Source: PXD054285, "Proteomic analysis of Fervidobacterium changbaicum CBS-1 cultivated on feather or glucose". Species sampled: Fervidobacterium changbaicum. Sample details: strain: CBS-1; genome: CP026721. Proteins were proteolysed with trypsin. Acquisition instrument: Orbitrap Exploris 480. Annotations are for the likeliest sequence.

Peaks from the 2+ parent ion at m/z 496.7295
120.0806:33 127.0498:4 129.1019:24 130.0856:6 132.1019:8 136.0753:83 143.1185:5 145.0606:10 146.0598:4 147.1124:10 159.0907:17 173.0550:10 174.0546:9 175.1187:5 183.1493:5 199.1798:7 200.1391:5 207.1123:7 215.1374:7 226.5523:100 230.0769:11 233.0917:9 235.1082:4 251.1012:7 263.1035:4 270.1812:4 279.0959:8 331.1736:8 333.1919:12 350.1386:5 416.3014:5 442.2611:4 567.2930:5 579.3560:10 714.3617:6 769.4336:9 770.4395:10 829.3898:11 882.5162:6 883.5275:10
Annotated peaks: 147.11 [y1 +K], 333.19 [y2 +W], 567.29 [y4 +SF], 714.36 [y5 +F], 829.39 [y6 +D], 279.10 [b2 +YD], 129.10 [y1-H2O], 130.09 [y1-NH3], 251.10 [a2], 120.08 [immonium F], 136.08 [immonium Y], 159.09 [immonium W]
Peptide call: YDFSFWK
Match probability: 0.98
Molecular formula: C51H61N9O12; Calculated mass: 991.4440 Da; Explained intensity: 44%; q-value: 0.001; Taxon: Fervidobacterium changbaicum